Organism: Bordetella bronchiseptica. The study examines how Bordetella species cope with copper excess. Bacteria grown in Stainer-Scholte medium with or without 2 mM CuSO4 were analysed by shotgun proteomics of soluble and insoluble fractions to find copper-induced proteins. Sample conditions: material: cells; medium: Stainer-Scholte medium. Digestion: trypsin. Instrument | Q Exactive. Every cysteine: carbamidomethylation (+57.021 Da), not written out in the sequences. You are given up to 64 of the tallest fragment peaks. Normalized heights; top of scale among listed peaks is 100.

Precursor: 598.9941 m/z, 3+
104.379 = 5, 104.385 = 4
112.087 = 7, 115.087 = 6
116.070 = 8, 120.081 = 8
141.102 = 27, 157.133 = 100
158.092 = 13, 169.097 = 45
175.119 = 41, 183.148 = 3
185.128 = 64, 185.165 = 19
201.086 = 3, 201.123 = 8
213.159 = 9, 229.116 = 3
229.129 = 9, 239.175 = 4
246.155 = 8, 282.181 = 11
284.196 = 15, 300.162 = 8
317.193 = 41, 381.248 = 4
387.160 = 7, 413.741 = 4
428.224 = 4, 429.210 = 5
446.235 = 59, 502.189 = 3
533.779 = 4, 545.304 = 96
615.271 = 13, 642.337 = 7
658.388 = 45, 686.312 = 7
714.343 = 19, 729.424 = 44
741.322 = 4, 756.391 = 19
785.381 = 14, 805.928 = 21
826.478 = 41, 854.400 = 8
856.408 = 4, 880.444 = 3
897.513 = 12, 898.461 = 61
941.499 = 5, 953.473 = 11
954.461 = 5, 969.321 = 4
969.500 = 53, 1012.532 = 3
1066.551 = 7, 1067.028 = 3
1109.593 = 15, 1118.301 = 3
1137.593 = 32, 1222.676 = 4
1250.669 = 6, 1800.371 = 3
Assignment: ALVLDRDDAPAIVEAAR
Match confidence: 99%
Formula: C77H131N23O26 | Calculated mass: 1793.9636 Da | Mass error: -1.7 ppm | Explained intensity: 87% | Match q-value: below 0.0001 | Protein's organism: Bordetella bronchiseptica | Order taken from the database: A1-L2, L4-D5, R6-D7
Peak annotations:
- 112.087: R-NH3 immonium
- 141.102: internal AP-CO
- 157.133: a2
- 158.092: y1-NH3
- 169.097: internal AP
- 175.119: y1
- 185.128: b2
- 185.165: internal LV-CO
- 201.086: internal EA
- 201.123: internal LD-CO
- 213.159: internal LV
- 229.116: internal LD
- 229.129: y2-NH3
- 246.155: y2
- 282.181: internal PAI
- 284.196: b3
- 317.193: y3
- 381.248: internal PAIV
- 387.160: internal DRD
- 413.741: y8^2
- 428.224: y4-H2O
- 429.210: y4-NH3
- 446.235: y4
- 502.189: internal DRDD
- 533.779: b10^2
- 545.304: y5
- 642.337: y12^2
- 658.388: y6
- 729.424: y7
- 756.391: y14^2
- 805.928: y15^2
- 826.478: y8
- 880.444: b8-H2O
- 897.513: y9
- 898.461: b8
- 941.499: a9
- 969.500: b9
- 1012.532: y10
- 1066.551: b10
- 1109.593: a11
- 1137.593: b11
- 1222.676: a12
- 1250.669: b12